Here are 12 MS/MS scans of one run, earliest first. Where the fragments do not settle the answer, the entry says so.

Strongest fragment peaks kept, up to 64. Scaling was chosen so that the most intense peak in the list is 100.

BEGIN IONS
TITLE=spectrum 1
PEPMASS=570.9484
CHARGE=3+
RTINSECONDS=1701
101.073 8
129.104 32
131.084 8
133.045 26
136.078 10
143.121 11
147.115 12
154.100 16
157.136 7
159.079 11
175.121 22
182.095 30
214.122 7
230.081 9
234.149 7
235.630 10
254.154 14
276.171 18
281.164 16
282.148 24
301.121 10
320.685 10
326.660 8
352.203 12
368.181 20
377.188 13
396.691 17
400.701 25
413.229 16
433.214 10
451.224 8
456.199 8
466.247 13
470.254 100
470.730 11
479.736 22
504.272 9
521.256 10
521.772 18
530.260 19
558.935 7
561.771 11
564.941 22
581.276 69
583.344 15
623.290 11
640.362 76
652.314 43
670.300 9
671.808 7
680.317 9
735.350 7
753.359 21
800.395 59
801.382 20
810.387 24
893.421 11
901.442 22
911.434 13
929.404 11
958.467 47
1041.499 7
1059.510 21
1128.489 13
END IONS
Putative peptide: no reliable match

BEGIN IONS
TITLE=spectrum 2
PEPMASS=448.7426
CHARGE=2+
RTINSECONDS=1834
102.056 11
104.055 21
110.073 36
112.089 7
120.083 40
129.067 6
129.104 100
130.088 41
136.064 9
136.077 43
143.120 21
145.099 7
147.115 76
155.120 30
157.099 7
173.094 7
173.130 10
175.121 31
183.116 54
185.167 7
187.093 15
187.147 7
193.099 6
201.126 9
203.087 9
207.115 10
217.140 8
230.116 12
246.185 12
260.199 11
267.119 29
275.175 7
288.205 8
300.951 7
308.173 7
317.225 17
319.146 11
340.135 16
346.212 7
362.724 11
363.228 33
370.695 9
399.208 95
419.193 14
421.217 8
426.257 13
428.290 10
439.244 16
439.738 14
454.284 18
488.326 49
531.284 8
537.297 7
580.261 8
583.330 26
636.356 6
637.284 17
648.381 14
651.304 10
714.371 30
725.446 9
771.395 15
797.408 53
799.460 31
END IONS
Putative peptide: unidentified

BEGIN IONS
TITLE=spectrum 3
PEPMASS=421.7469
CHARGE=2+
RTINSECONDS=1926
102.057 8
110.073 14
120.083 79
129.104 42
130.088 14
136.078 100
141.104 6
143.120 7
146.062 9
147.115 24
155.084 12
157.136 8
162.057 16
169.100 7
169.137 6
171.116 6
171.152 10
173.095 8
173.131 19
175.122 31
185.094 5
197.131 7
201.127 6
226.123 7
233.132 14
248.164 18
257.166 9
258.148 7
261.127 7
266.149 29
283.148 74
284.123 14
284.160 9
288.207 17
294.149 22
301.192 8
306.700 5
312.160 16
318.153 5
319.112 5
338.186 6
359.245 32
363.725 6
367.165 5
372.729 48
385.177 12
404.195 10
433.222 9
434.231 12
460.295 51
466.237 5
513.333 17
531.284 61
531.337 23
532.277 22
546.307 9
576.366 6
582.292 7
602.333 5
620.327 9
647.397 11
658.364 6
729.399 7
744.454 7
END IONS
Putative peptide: ET[-18.0106]VATAIR (toss-up); or E[-18.0106]TVATAIR (long shot)
The site of the modification is ambiguous.
Marked peaks (first sequence): {"175.122": "y1", "288.207": "y2", "359.245": "y3", "460.295": "y4", "531.337": "y5", "312.160": "b3", "257.166": "y5-18^2", "306.700": "y6-18^2", "294.149": "b3-18", "466.237": "b5-18", "102.057": "a1", "185.094": "a2"}

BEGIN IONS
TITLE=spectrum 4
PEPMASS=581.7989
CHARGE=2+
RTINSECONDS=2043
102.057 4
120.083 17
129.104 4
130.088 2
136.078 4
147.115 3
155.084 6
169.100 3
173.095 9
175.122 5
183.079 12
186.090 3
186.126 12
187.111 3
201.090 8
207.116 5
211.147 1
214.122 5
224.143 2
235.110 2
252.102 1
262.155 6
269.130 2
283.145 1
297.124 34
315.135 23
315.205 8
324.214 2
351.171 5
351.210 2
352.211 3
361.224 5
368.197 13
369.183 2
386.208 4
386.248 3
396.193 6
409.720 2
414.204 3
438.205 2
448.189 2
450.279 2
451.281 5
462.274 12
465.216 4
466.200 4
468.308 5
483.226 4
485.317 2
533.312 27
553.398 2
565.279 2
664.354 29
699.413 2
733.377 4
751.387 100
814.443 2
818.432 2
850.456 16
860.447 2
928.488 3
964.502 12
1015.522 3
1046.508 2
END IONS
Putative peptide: FSNDDVVAPAK (very likely)
Formula: C51H79N13O18
Mass error: +14.3 ppm
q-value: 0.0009
Cleavage: one end was not made by the enzyme
Marked peaks: {"147.115": "y1", "315.205": "y3", "386.248": "y4", "485.317": "y5", "699.413": "y7", "814.443": "y8", "928.488": "y9", "1015.522": "y10", "235.110": "b2", "129.104": "y1-18", "130.088": "y1-17", "207.116": "a2", "120.083": "imm(F)"}

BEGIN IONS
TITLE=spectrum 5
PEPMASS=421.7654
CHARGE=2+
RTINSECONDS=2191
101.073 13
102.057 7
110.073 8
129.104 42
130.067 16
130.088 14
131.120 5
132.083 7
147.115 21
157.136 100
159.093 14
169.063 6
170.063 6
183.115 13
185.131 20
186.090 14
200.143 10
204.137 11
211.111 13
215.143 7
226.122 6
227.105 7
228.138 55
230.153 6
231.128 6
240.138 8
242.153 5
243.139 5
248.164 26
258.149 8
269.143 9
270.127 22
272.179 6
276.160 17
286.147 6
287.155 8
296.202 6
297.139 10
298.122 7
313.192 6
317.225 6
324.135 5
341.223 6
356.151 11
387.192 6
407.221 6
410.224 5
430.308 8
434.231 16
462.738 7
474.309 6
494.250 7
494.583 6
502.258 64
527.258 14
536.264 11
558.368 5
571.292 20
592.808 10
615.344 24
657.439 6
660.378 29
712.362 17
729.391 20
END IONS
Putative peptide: ANVQLIGK (very likely)
Formula: C37H67N11O11
Mass error: +16.7 ppm
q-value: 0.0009
Cleavage: one end was not made by the enzyme
Marked peaks: {"147.115": "y1", "204.137": "y2", "317.225": "y3", "430.308": "y4", "558.368": "y5", "657.439": "y6", "186.090": "b2", "129.104": "y1-18", "130.088": "y1-17", "169.063": "b2-17", "101.073": "imm(Q)"}

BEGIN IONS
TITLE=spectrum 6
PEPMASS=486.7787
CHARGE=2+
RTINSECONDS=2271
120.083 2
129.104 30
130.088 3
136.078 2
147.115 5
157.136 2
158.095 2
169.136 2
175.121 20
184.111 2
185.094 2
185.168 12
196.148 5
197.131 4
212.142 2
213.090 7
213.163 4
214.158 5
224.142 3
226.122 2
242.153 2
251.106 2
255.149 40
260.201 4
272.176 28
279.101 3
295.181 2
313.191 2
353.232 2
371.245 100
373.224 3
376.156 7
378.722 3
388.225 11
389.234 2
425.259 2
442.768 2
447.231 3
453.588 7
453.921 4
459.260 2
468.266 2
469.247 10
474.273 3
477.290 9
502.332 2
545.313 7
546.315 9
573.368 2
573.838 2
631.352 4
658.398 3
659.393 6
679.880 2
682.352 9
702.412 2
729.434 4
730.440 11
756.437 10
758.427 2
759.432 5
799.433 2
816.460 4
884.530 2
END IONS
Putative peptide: [+57.0215]-VNEALEIK (toss-up)
Marked peaks: {"147.115": "y1", "260.201": "y2", "502.332": "y4", "573.368": "y5", "702.412": "y6", "816.460": "y7", "130.088": "y1-17", "799.433": "y7-17", "129.104": "a1"}

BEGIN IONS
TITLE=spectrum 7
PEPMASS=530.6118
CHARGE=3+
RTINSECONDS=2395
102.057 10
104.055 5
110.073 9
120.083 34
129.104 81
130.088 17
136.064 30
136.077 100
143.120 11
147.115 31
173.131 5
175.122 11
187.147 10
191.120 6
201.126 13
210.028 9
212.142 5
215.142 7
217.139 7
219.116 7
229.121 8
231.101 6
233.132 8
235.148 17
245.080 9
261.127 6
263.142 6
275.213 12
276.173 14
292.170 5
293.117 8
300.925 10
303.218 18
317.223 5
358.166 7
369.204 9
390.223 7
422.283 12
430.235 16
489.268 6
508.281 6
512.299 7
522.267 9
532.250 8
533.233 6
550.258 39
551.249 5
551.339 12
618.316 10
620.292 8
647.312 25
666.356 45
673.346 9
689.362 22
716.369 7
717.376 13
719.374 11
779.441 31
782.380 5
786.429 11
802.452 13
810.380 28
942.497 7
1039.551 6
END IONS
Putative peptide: KYEEPYLDEFKK isolated at M+1 (near certain)
Formula: C75H109N15O23
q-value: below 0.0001
Marked peaks: {"147.115": "y1", "275.213": "y2", "422.283": "y3", "666.356": "y5", "779.441": "y6", "390.223": "y6^2", "942.497": "y7", "1039.551": "y8", "292.170": "b2", "550.258": "b4", "647.312": "b5", "810.380": "b6", "129.104": "y1-18", "130.088": "y1-17", "532.250": "b4-18", "533.233": "b4-17", "522.267": "a4", "782.380": "a6", "201.126": "internal LD-28", "229.121": "internal LD", "233.132": "internal PY-28", "245.080": "internal DE", "261.127": "internal PY", "276.173": "internal FK", "293.117": "internal YE", "358.166": "internal LDE", "102.057": "imm(E)", "120.083": "imm(F)", "136.077": "imm(Y)"}

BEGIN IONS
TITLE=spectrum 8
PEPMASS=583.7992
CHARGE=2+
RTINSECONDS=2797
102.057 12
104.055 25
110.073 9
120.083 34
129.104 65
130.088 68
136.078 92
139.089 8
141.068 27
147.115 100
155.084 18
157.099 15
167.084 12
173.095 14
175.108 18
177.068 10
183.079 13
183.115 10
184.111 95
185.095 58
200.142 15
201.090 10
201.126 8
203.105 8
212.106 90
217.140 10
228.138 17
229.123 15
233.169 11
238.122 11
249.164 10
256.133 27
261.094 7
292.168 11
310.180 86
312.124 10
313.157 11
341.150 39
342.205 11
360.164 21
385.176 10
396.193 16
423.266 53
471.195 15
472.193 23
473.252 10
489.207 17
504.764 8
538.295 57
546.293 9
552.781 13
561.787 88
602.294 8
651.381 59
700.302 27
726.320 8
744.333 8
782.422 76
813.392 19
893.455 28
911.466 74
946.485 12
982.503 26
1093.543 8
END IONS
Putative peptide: TT[-18.0106]AEMIDLYK (toss-up); or T[-18.0106]TAEMIDLYK (toss-up)
The site of the modification is ambiguous.
Marked peaks (first sequence): {"147.115": "y1", "310.180": "y2", "423.266": "y3", "538.295": "y4", "651.381": "y5", "782.422": "y6", "911.466": "y7", "982.503": "y8", "185.095": "b2", "256.133": "b3", "385.176": "b4", "744.333": "b7", "129.104": "y1-18", "130.088": "y1-17", "292.168": "y2-18", "893.455": "y7-18", "167.084": "b2-18", "238.122": "b3-18", "726.320": "b7-18", "157.099": "a2", "228.138": "a3", "155.084": "internal T[-18.0106]A", "173.095": "internal AE-28", "183.079": "internal AE-18", "201.090": "internal AE", "201.126": "internal ID-28", "229.123": "internal ID", "261.094": "internal EM", "342.205": "internal IDL", "360.164": "internal MID", "473.252": "internal MIDL", "489.207": "internal EMID", "102.057": "imm(E)", "104.055": "imm(M)", "136.078": "imm(Y)"}

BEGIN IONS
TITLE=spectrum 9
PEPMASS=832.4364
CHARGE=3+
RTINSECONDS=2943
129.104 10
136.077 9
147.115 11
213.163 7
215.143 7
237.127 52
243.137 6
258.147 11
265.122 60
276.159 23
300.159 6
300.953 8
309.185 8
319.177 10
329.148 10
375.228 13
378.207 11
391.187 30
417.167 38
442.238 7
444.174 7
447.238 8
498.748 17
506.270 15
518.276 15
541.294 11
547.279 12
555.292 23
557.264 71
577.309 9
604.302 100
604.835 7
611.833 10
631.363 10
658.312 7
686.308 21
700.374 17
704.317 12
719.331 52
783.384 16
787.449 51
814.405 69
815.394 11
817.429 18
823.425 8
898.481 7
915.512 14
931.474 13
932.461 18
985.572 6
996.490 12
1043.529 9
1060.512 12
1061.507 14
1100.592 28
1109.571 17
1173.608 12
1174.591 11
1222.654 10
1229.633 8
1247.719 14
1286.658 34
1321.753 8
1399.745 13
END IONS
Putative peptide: LSSVQHSEQILVLEN[+0.9840]GELAQSGR (very likely)
Formula: C105H175N31O39
Mass error: +8.4 ppm
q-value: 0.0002
Marked peaks: {"319.177": "y3", "447.238": "y4", "518.276": "y5", "631.363": "y6", "817.429": "y8", "932.461": "y9", "1061.507": "y10", "1174.591": "y11", "996.490": "b9", "498.748": "b9^2", "1109.571": "b10", "555.292": "b10^2", "1222.654": "b11", "611.833": "b11^2"}

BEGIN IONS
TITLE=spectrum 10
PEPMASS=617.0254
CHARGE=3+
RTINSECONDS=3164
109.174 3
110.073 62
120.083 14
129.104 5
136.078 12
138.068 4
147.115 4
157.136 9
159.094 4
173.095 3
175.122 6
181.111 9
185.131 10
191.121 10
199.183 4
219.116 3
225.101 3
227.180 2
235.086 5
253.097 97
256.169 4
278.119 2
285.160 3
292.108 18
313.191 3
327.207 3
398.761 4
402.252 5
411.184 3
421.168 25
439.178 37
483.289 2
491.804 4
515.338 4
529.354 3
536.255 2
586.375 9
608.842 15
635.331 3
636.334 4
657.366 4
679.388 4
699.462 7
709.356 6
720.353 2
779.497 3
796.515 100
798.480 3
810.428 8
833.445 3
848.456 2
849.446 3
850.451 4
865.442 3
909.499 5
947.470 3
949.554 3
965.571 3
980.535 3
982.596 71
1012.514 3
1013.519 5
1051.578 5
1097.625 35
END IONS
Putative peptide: no confident match

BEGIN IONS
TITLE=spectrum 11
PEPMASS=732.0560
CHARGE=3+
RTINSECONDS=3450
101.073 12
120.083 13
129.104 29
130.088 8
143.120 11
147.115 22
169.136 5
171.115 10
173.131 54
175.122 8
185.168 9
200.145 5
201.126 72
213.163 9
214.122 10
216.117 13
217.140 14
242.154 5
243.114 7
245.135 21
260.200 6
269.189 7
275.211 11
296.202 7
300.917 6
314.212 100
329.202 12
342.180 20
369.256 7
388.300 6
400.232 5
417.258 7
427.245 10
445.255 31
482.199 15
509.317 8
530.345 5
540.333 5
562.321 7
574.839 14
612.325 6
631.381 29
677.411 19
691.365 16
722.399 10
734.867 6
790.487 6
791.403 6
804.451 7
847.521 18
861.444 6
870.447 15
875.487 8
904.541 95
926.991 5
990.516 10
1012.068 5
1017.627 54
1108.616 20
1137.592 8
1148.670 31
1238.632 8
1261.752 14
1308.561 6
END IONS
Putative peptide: VNQIGTLTETFDAIEMAK[+57.0215]R (long shot); or VNQIGTLTETFDAIEM[+57.0215]AKR (long shot)
The site of the modification is ambiguous.
Marked peaks (first sequence): {"175.122": "y1", "562.321": "y4", "691.365": "y5", "804.451": "y6", "875.487": "y7", "990.516": "y8", "1137.592": "y9", "1238.632": "y10", "734.867": "y12^2", "791.403": "y13^2", "870.447": "y15^2", "926.991": "y16^2", "214.122": "b2", "342.180": "b3", "861.444": "y15-18^2", "101.073": "imm(Q)", "120.083": "imm(F)"}

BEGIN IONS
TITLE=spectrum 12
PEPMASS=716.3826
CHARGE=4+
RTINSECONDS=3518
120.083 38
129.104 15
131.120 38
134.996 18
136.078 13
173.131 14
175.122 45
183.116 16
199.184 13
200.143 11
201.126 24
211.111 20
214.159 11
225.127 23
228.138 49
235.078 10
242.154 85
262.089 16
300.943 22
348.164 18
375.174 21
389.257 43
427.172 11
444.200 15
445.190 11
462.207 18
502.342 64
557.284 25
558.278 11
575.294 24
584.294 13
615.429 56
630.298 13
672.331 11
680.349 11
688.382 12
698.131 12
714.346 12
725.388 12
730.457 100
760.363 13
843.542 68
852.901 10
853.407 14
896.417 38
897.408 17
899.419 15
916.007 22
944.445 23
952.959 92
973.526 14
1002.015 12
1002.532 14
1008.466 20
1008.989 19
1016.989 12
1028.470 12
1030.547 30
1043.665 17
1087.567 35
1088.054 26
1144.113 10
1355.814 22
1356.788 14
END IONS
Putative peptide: LNM[+15.9949]SIINGGDGSGHHPSQSLLDLLTIR isolated at M+1 (near certain)
Formula: C121H201N37O41S
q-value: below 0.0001
Marked peaks: {"175.122": "y1", "389.257": "y3", "502.342": "y4", "615.429": "y5", "730.457": "y6", "843.542": "y7", "1043.665": "y9", "1355.814": "y12", "916.007": "y17^2", "973.526": "y18^2", "1030.547": "y20^2", "1087.567": "y21^2", "725.388": "y21^3", "1144.113": "y22^2", "228.138": "b2", "375.174": "b3", "462.207": "b4", "575.294": "b5", "688.382": "b6", "211.111": "b2-17", "444.200": "b4-18", "557.284": "b5-18", "944.445": "b19-18^2", "200.143": "a2", "173.131": "internal SI-28", "183.116": "internal SI-18", "201.126": "internal SI", "235.078": "internal M[+15.9949]S", "262.089": "internal NM[+15.9949]", "348.164": "internal M[+15.9949]SI"}

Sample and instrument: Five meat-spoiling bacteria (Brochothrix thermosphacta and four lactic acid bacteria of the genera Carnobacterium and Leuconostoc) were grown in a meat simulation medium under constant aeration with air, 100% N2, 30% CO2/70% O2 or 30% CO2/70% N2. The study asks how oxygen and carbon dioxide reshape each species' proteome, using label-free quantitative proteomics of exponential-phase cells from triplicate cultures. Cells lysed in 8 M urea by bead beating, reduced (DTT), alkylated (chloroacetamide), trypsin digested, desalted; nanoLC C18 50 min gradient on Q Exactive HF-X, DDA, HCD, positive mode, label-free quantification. Recorded for this sample: material: bacterial cells; medium: meat simulation medium; time: exponential growth phase. Digestion protease: trypsin. Instrument used: Q Exactive HF-X. Fragmentation used: HCD.